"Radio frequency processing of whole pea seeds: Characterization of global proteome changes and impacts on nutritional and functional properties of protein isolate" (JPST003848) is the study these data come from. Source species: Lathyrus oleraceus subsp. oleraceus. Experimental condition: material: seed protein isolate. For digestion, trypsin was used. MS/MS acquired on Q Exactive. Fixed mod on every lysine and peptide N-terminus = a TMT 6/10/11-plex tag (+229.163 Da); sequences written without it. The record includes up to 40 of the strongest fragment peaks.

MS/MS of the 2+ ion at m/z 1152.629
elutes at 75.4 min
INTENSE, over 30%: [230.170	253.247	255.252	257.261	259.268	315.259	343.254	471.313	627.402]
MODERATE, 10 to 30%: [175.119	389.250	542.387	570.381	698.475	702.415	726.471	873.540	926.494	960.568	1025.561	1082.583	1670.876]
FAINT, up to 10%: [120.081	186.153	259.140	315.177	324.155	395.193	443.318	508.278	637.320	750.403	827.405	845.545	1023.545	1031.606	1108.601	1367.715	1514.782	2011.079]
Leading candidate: IQVGVFSATM[Oxidation]PPEALEITR (confidence 0.99)
Modifications: oxidation on M10 | Explained intensity: 68% | Backbone bonds with an ion: 12 of 18 | Measured neutral mass: 2303.243 Da
Assignments: 120.081 is F immonium, 175.119 is y1, 230.170 is tag ion, 259.140 is y2-NH3, 315.259 is a1, 324.155 is internal-PPE, 343.254 is b1, 389.250 is y3, 395.193 is internal-PPEA, 443.318 is a2, 471.313 is b2, 508.278 is internal-PPEAL, 542.387 is a3, 570.381 is b3, 627.402 is b4, 637.320 is y11++, 698.475 is a5, 702.415 is y6, 726.471 is b5, 845.545 is a6, 873.540 is b6, 960.568 is b7, 1025.561 is y9, 1031.606 is b8, 1108.601 is y10-CH4SO, 1367.715 is y13-CH4SO, 1514.782 is y14-CH4SO, 1670.876 is y16-CH4SO, 2011.079 is b17-H2O